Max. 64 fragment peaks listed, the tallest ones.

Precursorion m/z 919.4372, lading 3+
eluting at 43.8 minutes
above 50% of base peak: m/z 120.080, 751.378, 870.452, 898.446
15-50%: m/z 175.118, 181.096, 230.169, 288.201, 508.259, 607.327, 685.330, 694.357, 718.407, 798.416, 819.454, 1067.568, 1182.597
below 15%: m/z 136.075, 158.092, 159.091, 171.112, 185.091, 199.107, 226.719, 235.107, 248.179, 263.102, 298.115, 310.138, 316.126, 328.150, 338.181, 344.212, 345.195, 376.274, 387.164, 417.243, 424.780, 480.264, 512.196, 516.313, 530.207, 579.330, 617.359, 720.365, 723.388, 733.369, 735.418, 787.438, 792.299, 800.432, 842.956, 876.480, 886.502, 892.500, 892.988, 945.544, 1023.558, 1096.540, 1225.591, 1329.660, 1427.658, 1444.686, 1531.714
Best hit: [+229.1629]-DYVSGFPTESDFDFTTTTVELR
Confidence in the match: confident, 99%
Theoretical neutral mass: 2755.3068 Da
Mass error: -6.2 ppm
Cleavages seen: 19 of 21
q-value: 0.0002
Measured neutral mass: 2755.290 Da
Residues whose order the peaks leave open: P7-T8, F14-T15
Interpreted peaks: imm(F) (120.080), imm(Y) (136.075), y1-NH3 (158.092), internal-PT-CO (171.112), y1 (175.118), internal-PT-H2O (181.096), internal-PT (199.107), intact tag (230.169), internal-DF-CO (235.107), internal-DF (263.102), y2 (288.201), internal-PTE-H2O (310.138), internal-PTE (328.150), b1 (345.195), y3 (417.243), a2 (480.264), b2 (508.259), y4 (516.313), internal-PTESD (530.207), a3 (579.330), b3 (607.327), y5 (617.359), b4 (694.357), y6 (718.407), a5 (723.388), b5-H2O (733.369), b5 (751.378), y7 (819.454), a6 (870.452), b6 (898.446), y9 (1067.568), b8 (1096.540), y10 (1182.597), b9 (1225.591), y11 (1329.660), b11 (1427.658), y12 (1444.686), y13 (1531.714)

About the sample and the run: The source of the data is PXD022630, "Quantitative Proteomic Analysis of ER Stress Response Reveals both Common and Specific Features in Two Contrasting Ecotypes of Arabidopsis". organism=Arabidopsis thaliana. Sample conditions: material: whole seedlings. The enzyme used for digestion was trypsin. Note that the data were acquired on Q Exactive with HCD fragmentation.